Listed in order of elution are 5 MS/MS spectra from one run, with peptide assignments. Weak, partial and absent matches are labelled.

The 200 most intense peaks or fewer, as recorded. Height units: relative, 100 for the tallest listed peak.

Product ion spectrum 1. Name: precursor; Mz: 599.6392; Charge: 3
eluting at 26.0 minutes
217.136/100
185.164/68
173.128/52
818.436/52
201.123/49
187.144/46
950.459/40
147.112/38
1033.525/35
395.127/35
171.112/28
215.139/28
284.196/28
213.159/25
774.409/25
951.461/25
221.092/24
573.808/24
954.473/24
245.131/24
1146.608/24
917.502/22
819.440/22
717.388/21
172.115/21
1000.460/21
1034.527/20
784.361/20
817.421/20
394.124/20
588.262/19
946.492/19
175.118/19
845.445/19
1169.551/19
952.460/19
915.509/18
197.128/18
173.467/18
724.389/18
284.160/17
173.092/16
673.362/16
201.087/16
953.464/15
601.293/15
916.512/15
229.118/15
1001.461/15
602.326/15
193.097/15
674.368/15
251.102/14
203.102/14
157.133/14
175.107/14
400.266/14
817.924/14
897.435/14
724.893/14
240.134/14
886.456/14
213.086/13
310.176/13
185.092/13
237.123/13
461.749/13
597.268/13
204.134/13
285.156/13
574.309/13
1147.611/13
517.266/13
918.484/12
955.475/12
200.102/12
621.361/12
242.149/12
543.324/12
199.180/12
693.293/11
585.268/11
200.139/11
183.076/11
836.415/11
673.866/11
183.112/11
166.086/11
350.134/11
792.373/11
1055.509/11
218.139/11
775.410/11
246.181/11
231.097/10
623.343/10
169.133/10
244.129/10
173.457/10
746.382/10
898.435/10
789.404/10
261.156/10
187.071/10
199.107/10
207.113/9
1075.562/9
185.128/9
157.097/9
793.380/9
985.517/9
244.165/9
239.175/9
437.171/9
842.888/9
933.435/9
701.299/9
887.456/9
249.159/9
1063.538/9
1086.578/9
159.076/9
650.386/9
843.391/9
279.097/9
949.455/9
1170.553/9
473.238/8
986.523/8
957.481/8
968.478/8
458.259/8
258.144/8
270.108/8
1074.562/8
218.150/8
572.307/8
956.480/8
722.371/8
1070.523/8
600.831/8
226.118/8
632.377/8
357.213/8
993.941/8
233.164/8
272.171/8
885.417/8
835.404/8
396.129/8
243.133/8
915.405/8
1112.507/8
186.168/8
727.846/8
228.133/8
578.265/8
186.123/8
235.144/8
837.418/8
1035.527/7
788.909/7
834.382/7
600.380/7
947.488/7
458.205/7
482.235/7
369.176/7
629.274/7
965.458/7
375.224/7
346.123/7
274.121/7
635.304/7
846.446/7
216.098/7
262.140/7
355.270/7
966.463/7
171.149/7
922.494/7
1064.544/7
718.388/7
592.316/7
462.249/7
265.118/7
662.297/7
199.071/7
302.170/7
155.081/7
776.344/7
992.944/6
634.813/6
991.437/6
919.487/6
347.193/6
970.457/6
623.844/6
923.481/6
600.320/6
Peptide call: no reliable match

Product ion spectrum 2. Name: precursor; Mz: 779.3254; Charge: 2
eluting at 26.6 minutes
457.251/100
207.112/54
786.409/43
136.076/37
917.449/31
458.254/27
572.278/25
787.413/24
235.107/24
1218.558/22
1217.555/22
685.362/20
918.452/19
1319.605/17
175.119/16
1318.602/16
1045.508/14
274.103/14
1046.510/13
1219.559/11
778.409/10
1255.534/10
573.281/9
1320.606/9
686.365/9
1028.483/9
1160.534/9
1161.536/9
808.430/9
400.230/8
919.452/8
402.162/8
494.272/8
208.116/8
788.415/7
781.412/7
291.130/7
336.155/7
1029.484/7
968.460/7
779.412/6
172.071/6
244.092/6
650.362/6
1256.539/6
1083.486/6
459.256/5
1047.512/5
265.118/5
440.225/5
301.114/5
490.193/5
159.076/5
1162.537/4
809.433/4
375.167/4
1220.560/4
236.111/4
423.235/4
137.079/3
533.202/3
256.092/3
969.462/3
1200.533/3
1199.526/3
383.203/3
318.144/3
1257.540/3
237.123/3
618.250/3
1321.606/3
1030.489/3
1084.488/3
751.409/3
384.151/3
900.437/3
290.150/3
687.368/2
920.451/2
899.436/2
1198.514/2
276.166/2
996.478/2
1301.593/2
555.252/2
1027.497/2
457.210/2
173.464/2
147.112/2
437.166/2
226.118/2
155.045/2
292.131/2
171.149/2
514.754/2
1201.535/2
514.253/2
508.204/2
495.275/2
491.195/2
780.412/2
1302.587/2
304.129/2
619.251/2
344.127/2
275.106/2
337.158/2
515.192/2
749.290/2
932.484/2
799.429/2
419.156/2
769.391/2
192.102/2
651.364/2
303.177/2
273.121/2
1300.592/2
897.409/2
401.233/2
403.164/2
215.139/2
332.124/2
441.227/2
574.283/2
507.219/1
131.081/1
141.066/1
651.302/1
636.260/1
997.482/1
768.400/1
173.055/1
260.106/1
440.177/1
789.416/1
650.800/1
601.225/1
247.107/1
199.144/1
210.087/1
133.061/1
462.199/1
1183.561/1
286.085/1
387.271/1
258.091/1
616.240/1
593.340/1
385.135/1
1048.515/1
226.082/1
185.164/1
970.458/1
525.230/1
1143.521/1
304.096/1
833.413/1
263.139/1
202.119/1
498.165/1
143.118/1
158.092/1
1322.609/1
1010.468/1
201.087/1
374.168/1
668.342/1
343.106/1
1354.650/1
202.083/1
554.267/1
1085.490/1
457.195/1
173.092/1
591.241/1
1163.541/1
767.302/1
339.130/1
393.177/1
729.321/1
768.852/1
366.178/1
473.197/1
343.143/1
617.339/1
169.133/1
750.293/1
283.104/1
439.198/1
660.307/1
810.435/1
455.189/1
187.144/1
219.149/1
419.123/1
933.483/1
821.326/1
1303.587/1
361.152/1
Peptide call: GNMGDDC(+57.02)GTGVAFTR
Estimated confidence: very likely
Also possible: none in contention
Peak identities: y1 = 175.119; y2 = 276.166; y3 = 423.235; y4 = 494.272; y5 = 593.340; y6 = 650.362; y7 = 751.409; y8 = 808.430; y9 = 968.460; y10 = 1083.486; y11 = 1198.514; y12 = 1255.534; b2 = 172.071; y1-NH3 = 158.092; b2-NH3 = 155.045; b3-NH3 = 286.085; b4-NH3 = 343.106; y4+i = 495.275; y6+i = 651.364; y8+i = 809.433; y8+2i = 810.435; y9+i = 969.462; y9+2i = 970.458; y10+i = 1084.488; y10+2i = 1085.490; y11+i = 1199.526; y11+2i = 1200.533; y11+3i = 1201.535; y12+i = 1256.539; y12+2i = 1257.540

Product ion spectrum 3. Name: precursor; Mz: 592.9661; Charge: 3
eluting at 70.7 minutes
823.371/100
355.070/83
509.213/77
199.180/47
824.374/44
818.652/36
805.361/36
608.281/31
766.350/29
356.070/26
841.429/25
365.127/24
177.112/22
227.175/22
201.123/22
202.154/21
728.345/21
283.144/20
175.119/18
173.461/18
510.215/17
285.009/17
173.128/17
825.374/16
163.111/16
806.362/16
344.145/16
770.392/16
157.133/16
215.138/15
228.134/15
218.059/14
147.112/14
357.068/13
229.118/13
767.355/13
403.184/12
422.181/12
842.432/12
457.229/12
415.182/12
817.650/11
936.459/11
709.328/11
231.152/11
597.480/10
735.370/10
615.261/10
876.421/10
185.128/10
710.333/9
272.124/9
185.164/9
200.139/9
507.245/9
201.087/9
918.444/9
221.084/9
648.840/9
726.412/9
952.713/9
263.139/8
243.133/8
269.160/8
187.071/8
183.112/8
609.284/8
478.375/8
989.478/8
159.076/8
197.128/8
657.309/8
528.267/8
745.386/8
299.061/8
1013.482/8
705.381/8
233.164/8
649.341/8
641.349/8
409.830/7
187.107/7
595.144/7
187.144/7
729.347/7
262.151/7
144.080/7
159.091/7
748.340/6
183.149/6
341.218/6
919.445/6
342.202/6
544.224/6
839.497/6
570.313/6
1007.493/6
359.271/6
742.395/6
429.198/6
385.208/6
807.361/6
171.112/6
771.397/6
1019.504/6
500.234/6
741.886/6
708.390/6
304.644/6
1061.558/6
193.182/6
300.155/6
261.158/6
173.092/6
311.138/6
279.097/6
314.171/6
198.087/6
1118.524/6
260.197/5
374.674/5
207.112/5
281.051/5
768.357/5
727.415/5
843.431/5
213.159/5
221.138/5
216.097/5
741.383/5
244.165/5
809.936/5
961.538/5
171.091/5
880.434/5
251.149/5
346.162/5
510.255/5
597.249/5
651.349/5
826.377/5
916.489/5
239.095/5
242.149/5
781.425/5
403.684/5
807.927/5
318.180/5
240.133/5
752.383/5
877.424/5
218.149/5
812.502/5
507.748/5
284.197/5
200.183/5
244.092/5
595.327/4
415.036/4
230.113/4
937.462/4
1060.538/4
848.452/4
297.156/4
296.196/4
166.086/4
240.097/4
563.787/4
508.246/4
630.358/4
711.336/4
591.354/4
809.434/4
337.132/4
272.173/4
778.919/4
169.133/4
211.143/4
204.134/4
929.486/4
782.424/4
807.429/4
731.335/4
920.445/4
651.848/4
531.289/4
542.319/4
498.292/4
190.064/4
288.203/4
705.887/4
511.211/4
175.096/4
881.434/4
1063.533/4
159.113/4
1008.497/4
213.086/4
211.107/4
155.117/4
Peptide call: C(+57.02)GFLGLLHMDVVQER with an M+3 precursor
Estimated confidence: likely
Also possible: none in contention
Peak identities: y1 = 175.119; y4 = 531.289; y5 = 630.358; y6 = 745.386; y7 = 876.421; y8 = 1013.482; y8^2 = 507.245; y9^2 = 563.787; y11^2 = 648.840; y12^2 = 705.381; y13^2 = 778.919; y14^2 = 807.429; b2 = 218.059; b3 = 365.127; a2 = 190.064; a3 = 337.132; y8^2+i = 507.748; y8^2+2i = 508.246; y11^2+i = 649.341; y12^2+i = 705.887; y14^2+i = 807.927; y7+i = 877.424

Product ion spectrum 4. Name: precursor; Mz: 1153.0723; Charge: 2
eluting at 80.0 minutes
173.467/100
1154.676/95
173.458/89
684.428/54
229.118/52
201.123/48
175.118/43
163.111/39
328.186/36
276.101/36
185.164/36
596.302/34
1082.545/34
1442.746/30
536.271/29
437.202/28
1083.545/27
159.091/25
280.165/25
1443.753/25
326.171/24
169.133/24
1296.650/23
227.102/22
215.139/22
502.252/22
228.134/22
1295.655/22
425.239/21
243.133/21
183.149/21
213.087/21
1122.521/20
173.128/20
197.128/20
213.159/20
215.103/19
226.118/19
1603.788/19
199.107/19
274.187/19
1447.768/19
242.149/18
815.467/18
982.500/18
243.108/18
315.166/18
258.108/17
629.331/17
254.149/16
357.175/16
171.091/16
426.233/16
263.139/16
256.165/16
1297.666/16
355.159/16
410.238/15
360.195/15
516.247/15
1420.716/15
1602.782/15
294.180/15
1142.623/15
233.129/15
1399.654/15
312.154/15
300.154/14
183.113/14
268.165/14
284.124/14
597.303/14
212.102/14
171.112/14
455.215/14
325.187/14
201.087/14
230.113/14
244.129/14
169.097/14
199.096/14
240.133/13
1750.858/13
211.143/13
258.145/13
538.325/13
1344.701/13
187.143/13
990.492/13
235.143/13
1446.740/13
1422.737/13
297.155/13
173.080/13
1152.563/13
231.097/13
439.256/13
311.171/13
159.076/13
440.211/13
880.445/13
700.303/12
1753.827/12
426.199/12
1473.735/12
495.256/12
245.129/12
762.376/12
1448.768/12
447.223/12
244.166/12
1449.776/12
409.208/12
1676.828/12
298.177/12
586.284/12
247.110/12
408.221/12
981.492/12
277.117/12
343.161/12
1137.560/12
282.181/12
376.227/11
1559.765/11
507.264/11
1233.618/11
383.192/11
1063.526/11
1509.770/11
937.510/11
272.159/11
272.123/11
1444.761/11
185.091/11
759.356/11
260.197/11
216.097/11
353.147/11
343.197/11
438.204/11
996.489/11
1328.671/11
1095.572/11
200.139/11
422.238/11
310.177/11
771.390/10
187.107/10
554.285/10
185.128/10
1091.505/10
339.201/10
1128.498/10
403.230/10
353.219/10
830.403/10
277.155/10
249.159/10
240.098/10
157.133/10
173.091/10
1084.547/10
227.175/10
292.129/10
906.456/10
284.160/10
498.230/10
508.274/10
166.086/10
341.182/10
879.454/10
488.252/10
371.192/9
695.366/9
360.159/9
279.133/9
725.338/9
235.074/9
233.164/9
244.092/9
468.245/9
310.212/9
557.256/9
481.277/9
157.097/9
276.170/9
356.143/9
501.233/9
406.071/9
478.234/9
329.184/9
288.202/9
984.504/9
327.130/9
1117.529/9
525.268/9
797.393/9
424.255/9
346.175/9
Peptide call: EPVEVFEEAMNNVMPVLEVK with an M+2 precursor
Estimated confidence: very likely
Also possible: none in contention
Peak identities: y6 = 684.428; y7 = 815.467; y10 = 1142.623; y12 = 1344.701; y13 = 1473.735; y14 = 1602.782; b2 = 227.102; b3 = 326.171; b4 = 455.215; b5 = 554.285; b4-H2O = 437.202; b5-H2O = 536.271; a2 = 199.107; a3 = 298.177; b4-H2O+i = 438.204; y14+i = 1603.788

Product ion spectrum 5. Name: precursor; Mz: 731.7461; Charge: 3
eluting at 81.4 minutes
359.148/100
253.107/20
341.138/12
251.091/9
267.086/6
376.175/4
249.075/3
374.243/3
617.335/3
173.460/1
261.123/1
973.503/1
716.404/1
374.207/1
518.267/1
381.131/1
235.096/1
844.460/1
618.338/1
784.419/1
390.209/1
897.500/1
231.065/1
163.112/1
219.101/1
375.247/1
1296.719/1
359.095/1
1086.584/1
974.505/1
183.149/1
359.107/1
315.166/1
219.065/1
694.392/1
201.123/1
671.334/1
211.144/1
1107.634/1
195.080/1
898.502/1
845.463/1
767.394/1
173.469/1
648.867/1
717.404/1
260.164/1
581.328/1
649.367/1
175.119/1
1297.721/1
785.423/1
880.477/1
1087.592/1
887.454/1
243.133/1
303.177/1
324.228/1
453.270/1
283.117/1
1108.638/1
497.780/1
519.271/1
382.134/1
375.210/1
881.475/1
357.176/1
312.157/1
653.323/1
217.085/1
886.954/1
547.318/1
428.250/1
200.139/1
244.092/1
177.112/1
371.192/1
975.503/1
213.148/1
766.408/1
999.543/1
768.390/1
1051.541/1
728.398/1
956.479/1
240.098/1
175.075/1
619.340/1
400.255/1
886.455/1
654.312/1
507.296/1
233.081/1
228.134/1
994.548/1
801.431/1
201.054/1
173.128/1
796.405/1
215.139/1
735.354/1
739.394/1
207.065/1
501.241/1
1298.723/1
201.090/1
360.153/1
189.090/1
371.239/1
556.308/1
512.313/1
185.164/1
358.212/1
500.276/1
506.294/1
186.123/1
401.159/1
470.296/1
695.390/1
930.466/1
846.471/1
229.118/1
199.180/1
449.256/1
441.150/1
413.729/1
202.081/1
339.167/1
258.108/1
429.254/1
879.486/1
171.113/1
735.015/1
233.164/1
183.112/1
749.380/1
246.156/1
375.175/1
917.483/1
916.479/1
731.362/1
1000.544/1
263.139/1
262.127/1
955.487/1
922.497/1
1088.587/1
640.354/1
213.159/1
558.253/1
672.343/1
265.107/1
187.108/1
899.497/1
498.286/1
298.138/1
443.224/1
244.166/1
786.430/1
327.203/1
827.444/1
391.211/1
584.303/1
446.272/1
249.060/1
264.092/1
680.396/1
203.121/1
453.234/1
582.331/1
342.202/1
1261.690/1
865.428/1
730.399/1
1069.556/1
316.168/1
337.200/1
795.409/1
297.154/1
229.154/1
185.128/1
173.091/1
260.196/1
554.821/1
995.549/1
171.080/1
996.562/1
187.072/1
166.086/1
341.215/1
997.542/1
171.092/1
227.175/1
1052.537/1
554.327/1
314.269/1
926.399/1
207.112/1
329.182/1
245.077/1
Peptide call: not identified

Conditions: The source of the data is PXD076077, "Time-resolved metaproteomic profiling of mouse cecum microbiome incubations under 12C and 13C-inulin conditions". The enzyme used for digestion was trypsin. The peptide ions were fragmented by HCD; the mass spectrometer was Orbitrap Fusion.